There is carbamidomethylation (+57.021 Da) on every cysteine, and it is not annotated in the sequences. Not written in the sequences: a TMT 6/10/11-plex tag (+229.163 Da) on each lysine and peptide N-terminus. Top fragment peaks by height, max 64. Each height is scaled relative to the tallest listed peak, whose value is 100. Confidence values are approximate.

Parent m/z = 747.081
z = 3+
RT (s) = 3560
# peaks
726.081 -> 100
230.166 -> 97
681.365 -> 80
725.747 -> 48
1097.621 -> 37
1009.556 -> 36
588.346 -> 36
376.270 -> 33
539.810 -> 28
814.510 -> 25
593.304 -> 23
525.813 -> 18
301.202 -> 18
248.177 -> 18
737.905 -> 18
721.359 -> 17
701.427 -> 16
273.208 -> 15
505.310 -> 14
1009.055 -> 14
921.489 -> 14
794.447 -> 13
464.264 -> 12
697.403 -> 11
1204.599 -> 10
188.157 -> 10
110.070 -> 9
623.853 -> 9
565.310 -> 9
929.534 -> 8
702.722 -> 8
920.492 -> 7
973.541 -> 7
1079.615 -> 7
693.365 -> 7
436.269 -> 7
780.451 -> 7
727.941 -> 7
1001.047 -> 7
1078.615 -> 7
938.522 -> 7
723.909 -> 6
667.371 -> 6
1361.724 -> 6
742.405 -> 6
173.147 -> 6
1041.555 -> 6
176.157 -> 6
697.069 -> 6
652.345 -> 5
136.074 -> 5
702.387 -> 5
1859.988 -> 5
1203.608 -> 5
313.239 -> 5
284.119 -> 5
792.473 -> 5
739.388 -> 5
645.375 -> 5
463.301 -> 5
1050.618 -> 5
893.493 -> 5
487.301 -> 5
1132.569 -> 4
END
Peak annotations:
376.270: y1 +K
505.310: y2 +E
652.345: y3 +M[+15.9949]
301.202: b1 +A
464.264: b2 +Y
593.304: b3 +E
721.359: b4 +Q
1078.615: b5 +K
539.810: b5^2
623.853: b7^2 +PA
1361.724: b8 +D
681.365: b8^2
737.905: b9^2 +L
794.447: b10^2 +L
487.301: y2-H2O
588.346: y3-CH4SO
701.427: y4-CH4SO
814.510: y5-CH4SO
929.534: y6-CH4SO
1097.621: y8-CH4SO
273.208: a1
436.269: a2
565.310: a3
693.365: a4
1050.618: a5
725.747: precursor-CH4SO^3
284.119: int PAD
136.074: imm(Y)
230.166: intact tag
726.081: precursor-CH4SO^3 iso1
1079.615: b5 iso1
Best hit: AYEQKPADLLM[+15.9949]EK - high, 99%
Chemical formula: C92[13C]12H170N19[15N]3O29S; Matched intensity: 72%; Cleavages seen: 11 of 12; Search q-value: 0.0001; Protein's organism: Mus musculus; Neutral mass: 2238.221 Da; Order taken from the database: P6-A7

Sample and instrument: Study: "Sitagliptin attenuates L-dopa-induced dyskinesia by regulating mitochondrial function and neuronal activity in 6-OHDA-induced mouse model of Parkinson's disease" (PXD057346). The sample under study is from Mus musculus. Sample conditions: run type: fraction series; material: striatum; mixed conditions: vehicle + L-dopa and sitagliptin + L-dopa; fraction: fraction 01. Proteins were proteolysed with trypsin. Fragmentation: HCD; instrument: Orbitrap Exploris 240.